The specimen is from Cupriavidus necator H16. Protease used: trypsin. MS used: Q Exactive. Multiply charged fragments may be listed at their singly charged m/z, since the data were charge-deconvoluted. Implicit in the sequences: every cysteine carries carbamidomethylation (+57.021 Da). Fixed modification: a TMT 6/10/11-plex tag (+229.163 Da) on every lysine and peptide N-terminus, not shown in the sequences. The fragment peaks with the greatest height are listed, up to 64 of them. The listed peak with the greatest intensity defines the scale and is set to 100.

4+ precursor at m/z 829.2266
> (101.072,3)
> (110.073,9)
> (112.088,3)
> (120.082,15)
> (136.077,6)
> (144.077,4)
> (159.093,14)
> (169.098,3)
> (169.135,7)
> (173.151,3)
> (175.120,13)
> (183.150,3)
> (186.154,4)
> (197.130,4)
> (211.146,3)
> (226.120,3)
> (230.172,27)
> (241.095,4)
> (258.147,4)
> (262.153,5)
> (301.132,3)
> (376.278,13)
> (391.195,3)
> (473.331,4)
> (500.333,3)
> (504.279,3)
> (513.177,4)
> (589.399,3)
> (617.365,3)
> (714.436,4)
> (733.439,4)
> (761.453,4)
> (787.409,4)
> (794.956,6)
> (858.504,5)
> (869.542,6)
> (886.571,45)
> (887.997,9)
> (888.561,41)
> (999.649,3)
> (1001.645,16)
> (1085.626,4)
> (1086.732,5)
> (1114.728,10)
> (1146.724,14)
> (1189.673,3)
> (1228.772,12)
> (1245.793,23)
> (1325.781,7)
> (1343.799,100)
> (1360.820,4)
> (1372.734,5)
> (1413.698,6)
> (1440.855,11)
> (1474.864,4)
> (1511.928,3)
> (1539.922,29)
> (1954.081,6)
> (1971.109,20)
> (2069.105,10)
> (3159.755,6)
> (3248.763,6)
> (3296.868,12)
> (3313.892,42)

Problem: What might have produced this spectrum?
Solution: SVKDLINDPVWNNDVFLPTVGKR (99%)

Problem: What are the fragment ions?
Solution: [(112.088, "imm. R-NH3"), (120.082, "imm. F"), (159.093, "imm. W"), (169.135, "int. PV-CO"), (175.120, "y1"), (183.150, "int. LP-CO"), (197.130, "int. PV"), (211.146, "int. LP"), (230.172, "whole tag"), (258.147, "int. TVG"), (301.132, "int. WN"), (500.333, "y7++"), (589.399, "y3"), (761.453, "b10-H2O++"), (794.956, "y12++"), (869.542, "y6-NH3"), (886.571, "y6"), (887.997, "y13++"), (888.561, "b4"), (999.649, "y7"), (1001.645, "b5"), (1086.732, "a6"), (1114.728, "b6"), (1146.724, "y8"), (1228.772, "b7"), (1245.793, "y9"), (1325.781, "b8-H2O"), (1343.799, "b8"), (1360.820, "y10"), (1440.855, "b9"), (1474.864, "y11"), (1511.928, "a10"), (1539.922, "b10"), (1954.081, "b13"), (1971.109, "y15"), (2069.105, "b14"), (3313.892, "parent")]